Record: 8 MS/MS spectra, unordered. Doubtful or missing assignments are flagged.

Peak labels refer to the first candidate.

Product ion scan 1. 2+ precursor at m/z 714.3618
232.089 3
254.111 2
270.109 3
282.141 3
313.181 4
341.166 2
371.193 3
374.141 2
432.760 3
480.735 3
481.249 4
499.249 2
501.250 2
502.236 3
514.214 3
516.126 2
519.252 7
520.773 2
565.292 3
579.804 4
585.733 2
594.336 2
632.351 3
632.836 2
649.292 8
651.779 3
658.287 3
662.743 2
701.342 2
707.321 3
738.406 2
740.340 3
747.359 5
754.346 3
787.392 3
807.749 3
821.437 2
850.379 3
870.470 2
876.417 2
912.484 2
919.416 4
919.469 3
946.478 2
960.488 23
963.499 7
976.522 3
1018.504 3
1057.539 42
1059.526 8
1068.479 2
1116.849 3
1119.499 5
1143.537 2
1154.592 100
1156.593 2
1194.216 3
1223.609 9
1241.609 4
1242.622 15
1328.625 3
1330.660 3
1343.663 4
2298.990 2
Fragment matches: y10 1154.592, y9 1057.539, y8 960.488, y11-H2O 1223.609, y5 649.292, y11 1241.609, b4 371.193, b6 565.292, internal IMQQ 501.250
Putative peptide: VSSPPPTIMQQN(deam)K
Certainty: uncertain, 55%
Not ruled out: VSSPPPTIMQQ(deam)NK, outside chance, 20%; VSSPPPTIMQ(deam)QNK, outside chance, 15%
These differ only in where the modification sits.

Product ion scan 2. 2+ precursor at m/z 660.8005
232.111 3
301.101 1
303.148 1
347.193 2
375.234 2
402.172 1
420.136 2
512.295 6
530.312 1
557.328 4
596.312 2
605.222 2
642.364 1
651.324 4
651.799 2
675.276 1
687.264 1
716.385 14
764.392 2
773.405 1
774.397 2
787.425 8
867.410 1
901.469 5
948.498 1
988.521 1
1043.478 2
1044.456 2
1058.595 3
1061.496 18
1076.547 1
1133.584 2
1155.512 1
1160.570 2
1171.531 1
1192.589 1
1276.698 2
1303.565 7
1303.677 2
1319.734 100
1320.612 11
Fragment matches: y9 1061.496, y6 716.385, y7 787.425, y4 512.295, y8 901.469, a2 232.111, b5 605.222, y3 375.234, y10 1160.570, y9-H2O 1043.478, b3 420.136, y9-NH3 1044.456, parent-H2O^2+ 651.799
Putative peptide: C(cam)VC(cam)NAGFHVTR
Certainty: secure, 99%

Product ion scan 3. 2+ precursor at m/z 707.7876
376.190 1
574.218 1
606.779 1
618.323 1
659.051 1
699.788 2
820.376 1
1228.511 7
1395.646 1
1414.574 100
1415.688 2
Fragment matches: parent 1414.574, y11 1228.511, y7 820.376, y5 618.323, y3 376.190
Putative peptide: ADAEGESDLENSR, carrying a sodium ion in place of a proton (+21.982 Da) at an undetermined site
Certainty: uncertain, 40%

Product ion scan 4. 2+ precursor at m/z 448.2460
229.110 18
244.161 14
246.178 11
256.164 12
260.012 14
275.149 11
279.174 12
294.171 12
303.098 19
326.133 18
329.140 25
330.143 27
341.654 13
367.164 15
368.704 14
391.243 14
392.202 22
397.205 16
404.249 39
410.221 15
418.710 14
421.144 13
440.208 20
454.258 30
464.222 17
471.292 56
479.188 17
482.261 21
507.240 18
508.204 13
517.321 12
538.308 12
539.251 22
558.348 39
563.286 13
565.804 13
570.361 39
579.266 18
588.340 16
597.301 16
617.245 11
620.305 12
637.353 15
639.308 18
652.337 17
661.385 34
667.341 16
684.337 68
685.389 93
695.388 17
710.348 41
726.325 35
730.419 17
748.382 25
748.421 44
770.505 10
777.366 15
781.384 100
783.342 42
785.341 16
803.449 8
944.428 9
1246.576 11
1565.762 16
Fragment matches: y6 685.389, y4 471.292, y5 570.361, y4-NH3 454.258, b5 539.251, b3 326.133, b6 652.337, y2 244.161
Putative peptide: (pyro)-EVDVNLPK
Certainty: uncertain, 50%

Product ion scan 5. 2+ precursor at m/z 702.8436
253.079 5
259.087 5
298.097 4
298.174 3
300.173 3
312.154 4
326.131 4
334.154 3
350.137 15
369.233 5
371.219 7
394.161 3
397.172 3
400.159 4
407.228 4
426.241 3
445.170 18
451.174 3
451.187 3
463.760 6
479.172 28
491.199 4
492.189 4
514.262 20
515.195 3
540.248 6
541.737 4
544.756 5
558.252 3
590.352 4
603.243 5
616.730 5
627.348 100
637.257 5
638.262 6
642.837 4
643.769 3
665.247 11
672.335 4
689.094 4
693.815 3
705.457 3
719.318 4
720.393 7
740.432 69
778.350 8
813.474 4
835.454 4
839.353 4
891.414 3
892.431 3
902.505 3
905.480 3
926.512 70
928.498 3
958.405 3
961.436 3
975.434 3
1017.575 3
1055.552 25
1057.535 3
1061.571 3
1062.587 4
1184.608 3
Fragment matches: y5 627.348, y7 926.512, y6 740.432, b4 479.172, y8 1055.552, y4 514.262, internal EEW 445.170, b3 350.137, b5 665.247, b6 778.350, y7^2+ 463.760, y9 1184.608, b7 891.414, internal WL 300.173
Putative peptide: GYEEWLLN(-nh3)EIR
Certainty: favoured, 70%

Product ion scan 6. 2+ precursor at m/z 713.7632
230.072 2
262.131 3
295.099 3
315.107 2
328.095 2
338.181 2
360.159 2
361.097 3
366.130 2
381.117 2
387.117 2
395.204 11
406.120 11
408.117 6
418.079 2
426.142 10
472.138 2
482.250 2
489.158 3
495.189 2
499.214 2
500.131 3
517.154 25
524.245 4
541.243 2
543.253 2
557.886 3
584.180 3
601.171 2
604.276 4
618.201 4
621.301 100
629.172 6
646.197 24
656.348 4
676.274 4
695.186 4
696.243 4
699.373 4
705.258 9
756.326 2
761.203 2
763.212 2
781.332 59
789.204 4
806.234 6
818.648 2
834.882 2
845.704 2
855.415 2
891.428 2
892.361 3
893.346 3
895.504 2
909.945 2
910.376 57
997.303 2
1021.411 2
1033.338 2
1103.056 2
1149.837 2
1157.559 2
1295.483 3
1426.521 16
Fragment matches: y5 621.301, y6 781.332, y7 910.376, b4 517.154, b5 646.197, parent 1426.521, y3 395.204, parent-NH3^2+ 705.258, b5-NH3 629.172, b6 806.234, y5-NH3 604.276, y4 524.245, a5 618.201, b6-NH3 789.204, y10 1295.483, y7-NH3 893.346, a4 489.158, b4-NH3 500.131, y7-H2O 892.361, a3 361.097, y8-NH3 1021.411, y2 338.181
Putative peptide: MD(-h2o)C(cam)QEC(cam)PEGYR
Certainty: probable, 90%

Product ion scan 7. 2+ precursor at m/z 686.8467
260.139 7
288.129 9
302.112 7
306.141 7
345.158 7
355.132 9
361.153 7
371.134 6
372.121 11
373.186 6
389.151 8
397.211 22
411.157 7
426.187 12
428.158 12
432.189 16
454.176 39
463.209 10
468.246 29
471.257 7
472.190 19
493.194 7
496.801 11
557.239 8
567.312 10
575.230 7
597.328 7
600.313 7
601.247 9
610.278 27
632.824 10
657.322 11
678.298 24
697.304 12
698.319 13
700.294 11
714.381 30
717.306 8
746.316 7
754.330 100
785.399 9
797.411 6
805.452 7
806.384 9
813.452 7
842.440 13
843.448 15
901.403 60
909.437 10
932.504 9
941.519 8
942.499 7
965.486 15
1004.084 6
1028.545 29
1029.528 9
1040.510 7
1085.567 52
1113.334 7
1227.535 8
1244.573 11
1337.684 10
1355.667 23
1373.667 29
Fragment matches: y10 1085.567, y6 714.381, y4 468.246, y9 1028.545, y3 397.211, b4 432.189, y7 842.440, y5 567.312, b7 806.384, b2 288.129, y8 941.519, a2 260.139, b3 345.158, y8^2+ 471.257
Putative peptide: (+26)-NFGSVQFVASYK
Certainty: probable, 85%

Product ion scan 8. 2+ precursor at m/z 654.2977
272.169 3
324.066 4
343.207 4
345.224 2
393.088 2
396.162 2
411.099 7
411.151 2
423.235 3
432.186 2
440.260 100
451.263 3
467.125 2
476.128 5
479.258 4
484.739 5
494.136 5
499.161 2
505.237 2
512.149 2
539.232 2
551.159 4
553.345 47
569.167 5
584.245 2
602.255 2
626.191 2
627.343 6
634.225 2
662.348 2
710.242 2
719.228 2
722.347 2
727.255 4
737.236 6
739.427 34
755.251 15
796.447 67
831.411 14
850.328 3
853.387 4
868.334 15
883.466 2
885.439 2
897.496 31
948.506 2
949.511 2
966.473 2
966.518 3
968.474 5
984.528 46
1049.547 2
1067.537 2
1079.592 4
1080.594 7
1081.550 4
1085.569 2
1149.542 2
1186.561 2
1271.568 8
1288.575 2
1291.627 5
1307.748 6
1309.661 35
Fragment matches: y4 440.260, y7 796.447, y5 553.345, y9 984.528, y6 739.427, y8 897.496, b6 755.251, b7 868.334, b3 411.099, b6-H2O 737.236, b4-H2O 494.136, b5 569.167, b5-H2O 551.159, a6 727.255, y3 343.207, b2 324.066, y2 272.169, b7-H2O 850.328, y9-H2O 966.518, y4-NH3 423.235, internal STGW 432.186, y10 1085.569, b3-H2O 393.088, b4 512.149
Putative peptide: C(cys)TSTGWIPAPR
Certainty: probable, 90%

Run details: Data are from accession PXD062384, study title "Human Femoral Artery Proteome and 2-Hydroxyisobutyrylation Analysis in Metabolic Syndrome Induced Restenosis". Species sampled: Homo sapiens. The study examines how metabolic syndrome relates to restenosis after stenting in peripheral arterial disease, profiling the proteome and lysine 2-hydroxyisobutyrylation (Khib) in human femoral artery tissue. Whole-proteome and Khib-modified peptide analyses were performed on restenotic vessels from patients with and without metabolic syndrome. Digestion: trypsin. Note that the instrument was timsTOF Pro. Note that fragments of known charge are reported as if singly charged.